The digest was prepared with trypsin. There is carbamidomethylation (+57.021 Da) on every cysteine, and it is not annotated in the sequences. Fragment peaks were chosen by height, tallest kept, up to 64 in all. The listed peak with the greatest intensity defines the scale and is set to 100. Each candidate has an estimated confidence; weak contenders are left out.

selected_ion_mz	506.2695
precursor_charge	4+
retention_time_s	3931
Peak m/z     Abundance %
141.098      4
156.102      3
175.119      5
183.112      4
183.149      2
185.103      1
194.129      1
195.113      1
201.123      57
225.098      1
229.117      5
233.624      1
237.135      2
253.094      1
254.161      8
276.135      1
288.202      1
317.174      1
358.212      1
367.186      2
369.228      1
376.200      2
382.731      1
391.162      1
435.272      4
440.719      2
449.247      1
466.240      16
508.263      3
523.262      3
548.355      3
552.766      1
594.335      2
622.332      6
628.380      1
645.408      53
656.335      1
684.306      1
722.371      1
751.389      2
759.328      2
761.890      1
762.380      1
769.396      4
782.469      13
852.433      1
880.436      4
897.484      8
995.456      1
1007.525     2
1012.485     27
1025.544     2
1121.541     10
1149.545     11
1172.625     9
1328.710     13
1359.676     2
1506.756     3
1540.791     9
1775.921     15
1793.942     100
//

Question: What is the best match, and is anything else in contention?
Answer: DLPRPN(deam)GVFQDHPIFLR (firm)

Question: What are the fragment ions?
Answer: y1 at 175.119, a2 at 201.123, internal-DH-CO at 225.098, b2 at 229.117, internal-DH at 253.094, internal-PR at 254.161, internal-FQ at 276.135, y2 at 288.202, internal-PIF at 358.212, b7-H2O²⁺ at 367.186, internal-FQD at 391.162, y3 at 435.272, y7²⁺ at 449.247, internal-PRPN(deam) at 466.240, internal-PRPN(deam)G at 523.262, y4 at 548.355, internal-PRPN(deam)GV at 622.332, y5-NH3 at 628.380, y5 at 645.408, y12²⁺ at 722.371, y13-H2O²⁺ at 761.890, y13-NH3²⁺ at 762.380, y6 at 782.469, y7 at 897.484, y8 at 1025.544, y9 at 1172.625, y11 at 1328.710, y13 at 1540.791, y15-H2O at 1775.921, y15 at 1793.942

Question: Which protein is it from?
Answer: Uncharacterized protein (SMACR_01074, A0A8S8ZGV4), residues 17 to 33.

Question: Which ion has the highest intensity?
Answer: At m/z 1793.942: y15, corresponding to the last 15 residues (PRPNGVFQDHPIFLR), charge 1+.